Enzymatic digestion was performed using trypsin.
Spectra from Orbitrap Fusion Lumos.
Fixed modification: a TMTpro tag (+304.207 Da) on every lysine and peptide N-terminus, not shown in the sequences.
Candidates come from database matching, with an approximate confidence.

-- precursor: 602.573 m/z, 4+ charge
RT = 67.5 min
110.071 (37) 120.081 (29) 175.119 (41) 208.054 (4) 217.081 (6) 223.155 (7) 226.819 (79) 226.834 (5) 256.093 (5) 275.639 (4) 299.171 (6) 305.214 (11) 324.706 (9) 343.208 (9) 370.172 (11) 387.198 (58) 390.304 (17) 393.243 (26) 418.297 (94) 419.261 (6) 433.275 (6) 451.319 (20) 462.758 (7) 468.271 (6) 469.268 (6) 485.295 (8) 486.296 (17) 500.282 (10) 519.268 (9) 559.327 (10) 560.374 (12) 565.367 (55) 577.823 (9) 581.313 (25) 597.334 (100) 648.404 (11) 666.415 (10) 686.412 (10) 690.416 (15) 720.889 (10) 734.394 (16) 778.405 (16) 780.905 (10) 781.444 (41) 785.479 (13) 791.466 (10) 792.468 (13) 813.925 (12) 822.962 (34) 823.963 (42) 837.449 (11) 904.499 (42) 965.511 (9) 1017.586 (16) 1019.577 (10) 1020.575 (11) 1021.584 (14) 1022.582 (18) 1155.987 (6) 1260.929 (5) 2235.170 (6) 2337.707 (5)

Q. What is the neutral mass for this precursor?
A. In daltons, 2406.263, from (m/z − 1.00728) × 4.

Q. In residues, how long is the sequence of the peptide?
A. 19 residues long.

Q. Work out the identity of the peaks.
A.
110.071	H immonium
120.081	F immonium
175.119	y1+
217.081	int(TD)
299.171	y5++
305.214	intact tag
370.172	y3-NH3+
387.198	y3+
390.304	a1+
418.297	b1+
500.282	y4+
519.268	y14+++
565.367	b2+
577.823	y10++
597.334	y5+
648.404	b3-H2O+
666.415	b3+
720.889	y13++
734.394	y6+
778.405	y14++
780.905	b12++
781.444	b4+
813.925	y15++
837.449	b13++
904.499	y8+
1017.586	y9+

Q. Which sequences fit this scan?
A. IFTDAN[+0.9840]GTQHIGLHPIPDR, probability 0.98

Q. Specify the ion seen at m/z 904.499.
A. At m/z 904.499: y8+, corresponding to the last 8 residues (GLHPIPDR), charge 1+.

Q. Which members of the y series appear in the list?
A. y1, y3, y4, y5, y6, y8, y9, y10, y13, y14 and y15.